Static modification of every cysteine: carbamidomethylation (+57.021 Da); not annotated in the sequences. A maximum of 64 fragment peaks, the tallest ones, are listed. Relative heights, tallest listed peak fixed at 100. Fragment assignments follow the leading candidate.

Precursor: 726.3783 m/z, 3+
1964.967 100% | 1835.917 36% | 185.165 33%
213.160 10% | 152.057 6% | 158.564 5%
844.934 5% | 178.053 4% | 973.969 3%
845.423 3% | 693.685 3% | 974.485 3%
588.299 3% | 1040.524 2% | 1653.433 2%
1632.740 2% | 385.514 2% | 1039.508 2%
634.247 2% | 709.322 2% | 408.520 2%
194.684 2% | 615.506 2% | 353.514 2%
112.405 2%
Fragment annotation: y15++ at 844.93 | y16+ +F at 1835.92 | y17+ +E at 1964.97 | b2+ +VI at 213.16 | y17-H2O++ at 973.97 | y17-NH3++ at 974.49 | a2+ at 185.17
Peptide matches:
#1 VIEFSDDSIEARQREIAAK | 60%

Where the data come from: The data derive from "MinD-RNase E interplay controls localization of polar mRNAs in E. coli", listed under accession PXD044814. The sample derives from Escherichia coli. The study asks which proteins localize E. coli mRNAs to the cell poles. Polar transcripts tagged with MS2 binding sites, or an untagged binding-site control, were expressed in a minicell-producing strain. Proteins bound to MS2-GFP were pulled down from purified minicells with anti-GFP and identified by LC-MS/MS. Conditions of this sample: strain: chi1488 (minicell-producing); material: minicells (cell poles); extract: anti-GFP pull-down of MS2-GFP-bound RNA, on-bead tryptic digest. Peptides were produced with trypsin as the protease. Spectra from Q Exactive Plus. Fragment peaks have been charge-reduced to 1+ wherever their charge could be determined.